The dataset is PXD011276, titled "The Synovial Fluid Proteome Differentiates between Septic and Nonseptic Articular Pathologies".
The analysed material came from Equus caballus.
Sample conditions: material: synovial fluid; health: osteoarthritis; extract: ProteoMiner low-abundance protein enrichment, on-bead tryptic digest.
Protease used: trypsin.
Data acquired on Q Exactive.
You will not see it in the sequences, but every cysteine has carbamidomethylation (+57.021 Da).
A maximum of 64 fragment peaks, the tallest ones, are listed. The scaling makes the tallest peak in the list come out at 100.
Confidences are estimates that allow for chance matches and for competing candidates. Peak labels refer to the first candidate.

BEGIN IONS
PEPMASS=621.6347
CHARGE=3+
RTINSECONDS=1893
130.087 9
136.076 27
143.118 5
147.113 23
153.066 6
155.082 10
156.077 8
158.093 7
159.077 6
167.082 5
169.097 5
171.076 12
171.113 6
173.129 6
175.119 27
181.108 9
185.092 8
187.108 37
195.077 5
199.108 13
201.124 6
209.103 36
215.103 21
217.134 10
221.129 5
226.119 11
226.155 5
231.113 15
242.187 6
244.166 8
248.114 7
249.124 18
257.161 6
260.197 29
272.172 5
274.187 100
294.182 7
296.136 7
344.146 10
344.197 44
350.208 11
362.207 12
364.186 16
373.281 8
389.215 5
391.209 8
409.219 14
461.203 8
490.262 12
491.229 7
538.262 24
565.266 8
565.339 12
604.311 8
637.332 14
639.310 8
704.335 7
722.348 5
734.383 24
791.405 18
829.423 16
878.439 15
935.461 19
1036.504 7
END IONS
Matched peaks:
y(1)	175.119
y(2)	274.187
y(3)	389.215
y(4)	490.262
y(5)	637.332
y(6)	734.383
y(7)	791.405
y(8)	878.439
y(9)	935.461
y(10)	1036.504
b(2)	209.103
b(3)	296.136
b(4)	409.219
b(5)	538.262
b(6)	639.310
b(12)++	565.266
y(1)-NH3	158.093
y(2)-NH3	257.161
b(4)-H2O	391.209
b(7)-H2O	722.348
a(2)	181.108
internal GP	155.082
internal AS	159.077
internal SL-CO	173.129
internal DV-CO	187.108
internal SL	201.124
internal DV	215.103
internal FT-CO	221.129
internal FT-H2O	231.113
internal FT	249.124
internal PFTD	461.203
Match: HASLQ(+0.98)TTSTGSGPFTDVR
Estimated probability: 99%
Monoisotopic mass: 1861.8806 Da
Precursor error: +0.9 ppm
Share of listed intensity explained: 58%
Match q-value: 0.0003
From protein: Fibronectin (FN1, Q28377)
Protein's organism: Equus caballus
Neutral mass: 1861.882 Da
Order taken from the database: H1-A2, T7-S8